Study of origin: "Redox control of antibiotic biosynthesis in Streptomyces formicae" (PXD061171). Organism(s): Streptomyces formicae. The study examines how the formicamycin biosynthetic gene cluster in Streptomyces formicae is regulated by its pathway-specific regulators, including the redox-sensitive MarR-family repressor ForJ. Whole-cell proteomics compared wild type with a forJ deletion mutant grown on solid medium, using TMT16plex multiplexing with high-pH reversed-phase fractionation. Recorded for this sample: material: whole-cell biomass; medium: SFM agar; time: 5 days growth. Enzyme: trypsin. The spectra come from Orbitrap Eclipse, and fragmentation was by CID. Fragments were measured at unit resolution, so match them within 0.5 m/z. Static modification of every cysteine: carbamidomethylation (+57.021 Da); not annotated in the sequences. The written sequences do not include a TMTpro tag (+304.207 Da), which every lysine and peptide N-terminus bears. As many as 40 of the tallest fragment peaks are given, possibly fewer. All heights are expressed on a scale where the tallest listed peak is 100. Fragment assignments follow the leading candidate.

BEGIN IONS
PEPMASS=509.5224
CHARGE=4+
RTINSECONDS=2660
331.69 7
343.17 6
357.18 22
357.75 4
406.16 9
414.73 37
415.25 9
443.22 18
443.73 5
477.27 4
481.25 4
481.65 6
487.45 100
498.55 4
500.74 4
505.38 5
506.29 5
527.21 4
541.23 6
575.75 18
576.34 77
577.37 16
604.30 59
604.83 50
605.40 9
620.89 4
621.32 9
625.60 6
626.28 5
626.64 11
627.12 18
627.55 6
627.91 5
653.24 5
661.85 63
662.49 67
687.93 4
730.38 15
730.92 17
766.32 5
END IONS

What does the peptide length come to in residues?
15 residues long.

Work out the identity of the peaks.
506.29 y4
662.49 y5
527.21 y8^2
575.75 y9^2
604.30 y10^2
661.85 y11^2
730.38 y12^2
487.45 y12^3
406.16 b1
576.34 b3
357.18 b4^2
414.73 b5^2
443.22 b6^2
621.32 b14^3
477.27 a2
577.37 b3 isotope

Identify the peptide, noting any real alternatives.
TVAHDGPVYERPYAR
Certainty: secure, 99%
Lower-ranked matches: none in contention

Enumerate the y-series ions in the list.
y4, y5, y8, y9, y10, y11 and y12.

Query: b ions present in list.
b1, b3, b4, b5, b6 and b14.

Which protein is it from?
Phosphoribosylformylglycinamidine synthase subunit PurL (purL, A0A291QBA2), residues 378 to 392.